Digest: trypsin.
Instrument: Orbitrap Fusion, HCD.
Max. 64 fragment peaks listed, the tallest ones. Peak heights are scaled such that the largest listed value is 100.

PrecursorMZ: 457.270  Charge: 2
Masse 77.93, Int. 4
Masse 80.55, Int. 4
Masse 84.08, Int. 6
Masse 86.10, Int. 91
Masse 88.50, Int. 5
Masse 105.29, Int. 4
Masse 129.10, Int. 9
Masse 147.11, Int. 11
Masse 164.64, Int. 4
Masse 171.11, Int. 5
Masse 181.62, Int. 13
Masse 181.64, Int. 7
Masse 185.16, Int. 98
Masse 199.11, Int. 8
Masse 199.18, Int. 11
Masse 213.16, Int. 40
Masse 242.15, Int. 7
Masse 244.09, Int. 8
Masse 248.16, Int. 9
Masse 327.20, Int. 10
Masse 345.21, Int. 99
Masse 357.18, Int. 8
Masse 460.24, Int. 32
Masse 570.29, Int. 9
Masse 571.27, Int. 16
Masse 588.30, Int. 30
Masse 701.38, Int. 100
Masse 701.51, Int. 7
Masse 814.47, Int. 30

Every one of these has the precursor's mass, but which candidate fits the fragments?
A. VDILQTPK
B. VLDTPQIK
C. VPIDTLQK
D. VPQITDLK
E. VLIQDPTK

E
Ion types: b and y; matched: 3 for A, 4 for B, 2 for C, 2 for D and 8 for E.

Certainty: very high
Fragment annotation:
y1	147.11
y2	248.16
y3	345.21
y4	460.24
y5	588.30
y6	701.38
y7	814.47
b2	213.16
y1-H2O	129.10
y3-H2O	327.20
y5-H2O	570.29
y5-NH3	571.27
a2	185.16
PT-CO internal	171.11
PT internal	199.11
IQ internal	242.15
QD internal	244.09
IQD internal	357.18
Imm-K-NH3	84.08
Imm-L/I	86.10